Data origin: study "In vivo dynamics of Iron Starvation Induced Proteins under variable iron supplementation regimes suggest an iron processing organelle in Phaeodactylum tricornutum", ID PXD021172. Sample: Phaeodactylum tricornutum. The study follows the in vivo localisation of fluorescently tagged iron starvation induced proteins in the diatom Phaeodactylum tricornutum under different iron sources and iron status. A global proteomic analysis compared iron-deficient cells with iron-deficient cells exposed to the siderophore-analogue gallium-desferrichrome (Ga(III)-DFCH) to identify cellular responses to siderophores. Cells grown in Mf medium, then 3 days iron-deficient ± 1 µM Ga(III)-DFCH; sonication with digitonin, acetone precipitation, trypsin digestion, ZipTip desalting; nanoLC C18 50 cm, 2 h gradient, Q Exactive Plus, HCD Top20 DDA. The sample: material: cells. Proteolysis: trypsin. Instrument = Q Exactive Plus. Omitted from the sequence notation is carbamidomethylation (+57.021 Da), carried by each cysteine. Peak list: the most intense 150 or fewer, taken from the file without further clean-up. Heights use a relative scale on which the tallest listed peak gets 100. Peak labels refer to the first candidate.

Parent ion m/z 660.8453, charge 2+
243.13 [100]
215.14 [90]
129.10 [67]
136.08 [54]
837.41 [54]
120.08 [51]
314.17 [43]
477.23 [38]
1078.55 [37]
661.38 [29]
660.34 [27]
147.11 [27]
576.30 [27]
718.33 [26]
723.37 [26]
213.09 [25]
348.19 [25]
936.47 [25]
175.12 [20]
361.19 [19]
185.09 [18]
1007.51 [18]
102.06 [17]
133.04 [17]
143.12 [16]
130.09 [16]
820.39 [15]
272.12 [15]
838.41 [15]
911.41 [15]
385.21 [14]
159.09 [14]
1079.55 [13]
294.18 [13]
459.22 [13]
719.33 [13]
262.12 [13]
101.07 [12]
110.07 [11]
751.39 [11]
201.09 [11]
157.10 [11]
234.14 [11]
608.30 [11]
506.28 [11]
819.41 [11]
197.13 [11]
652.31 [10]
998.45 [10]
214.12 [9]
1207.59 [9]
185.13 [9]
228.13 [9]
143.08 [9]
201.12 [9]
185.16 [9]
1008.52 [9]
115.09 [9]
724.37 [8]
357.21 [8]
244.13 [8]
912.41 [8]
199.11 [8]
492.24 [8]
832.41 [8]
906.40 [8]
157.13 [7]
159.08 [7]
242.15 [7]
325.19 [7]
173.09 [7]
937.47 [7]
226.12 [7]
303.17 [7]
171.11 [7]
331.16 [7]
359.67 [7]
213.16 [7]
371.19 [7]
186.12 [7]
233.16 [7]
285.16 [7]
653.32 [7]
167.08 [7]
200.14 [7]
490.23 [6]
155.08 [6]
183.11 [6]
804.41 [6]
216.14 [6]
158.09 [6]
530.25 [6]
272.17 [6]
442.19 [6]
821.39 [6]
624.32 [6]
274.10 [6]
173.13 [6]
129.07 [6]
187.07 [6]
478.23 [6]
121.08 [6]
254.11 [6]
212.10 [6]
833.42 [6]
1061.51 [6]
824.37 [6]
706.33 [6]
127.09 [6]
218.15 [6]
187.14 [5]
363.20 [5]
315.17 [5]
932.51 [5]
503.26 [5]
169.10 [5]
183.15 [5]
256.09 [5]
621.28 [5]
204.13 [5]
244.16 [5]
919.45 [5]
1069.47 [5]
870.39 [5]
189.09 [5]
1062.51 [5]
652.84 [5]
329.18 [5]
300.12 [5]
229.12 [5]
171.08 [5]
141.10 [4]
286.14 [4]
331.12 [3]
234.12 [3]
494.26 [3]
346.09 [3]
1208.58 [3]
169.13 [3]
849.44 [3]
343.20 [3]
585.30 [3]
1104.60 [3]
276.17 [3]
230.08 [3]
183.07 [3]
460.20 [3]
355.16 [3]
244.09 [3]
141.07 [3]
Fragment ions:
  147.11 y1
  234.14 y2
  348.19 y3
  477.23 y4
  576.30 y5
  837.41 y7
  936.47 y8
  1007.51 y9
  1078.55 y10
  1207.59 y11
  243.13 b2
  314.17 b3
  385.21 b4
  129.10 y1-H2O
  130.09 y1-NH3
  331.16 y3-NH3
  459.22 y4-H2O
  460.20 y4-NH3
  706.33 y6-NH3
  919.45 y8-NH3
  215.14 a2
  357.21 a4
  115.09 internal-AA-CO
  143.08 internal-AA
  143.12 internal-AV-CO
  171.11 internal-AV
  173.09 internal-EA-CO
  183.07 internal-EA-H2O
  186.12 internal-VN-CO
  201.09 internal-EA
  201.12 internal-VE-CO
  214.12 internal-VN
  229.12 internal-VE
  234.12 internal-NF-CO
  242.15 internal-AAV
  244.09 internal-EN
  254.11 internal-EAA-H2O
  262.12 internal-NF
  272.12 internal-EAA
  285.16 internal-AVN
  331.12 internal-ENS
  361.19 internal-VNF
  371.19 internal-EAAV
  490.23 internal-NFVE
  102.06 imm E
  120.08 imm F
  121.08 imm F isotope
  216.14 a2 isotope
  315.17 b3 isotope
  478.23 y4 isotope
  838.41 y7 isotope
  937.47 y8 isotope
  1008.52 y9 isotope
  1079.55 y10 isotope
Match: IEAAVNFVENSK
Estimated confidence: 0.99
PTMs: none; Mass error: +3.0 ppm; Matched intensity: 54%; Protein match: Carbamate kinase (PHATRDRAFT_24238, B7GEM7); Taxon: Phaeodactylum tricornutum
Likely also present: KAEDQFLKDGTVPDPSSTDNAEFK/4 at m/z 660.57, with b2 200.14, y2 294.18, b3 329.18, y4 494.26, y5 608.30, b6 719.33, y7 824.37, y8 911.41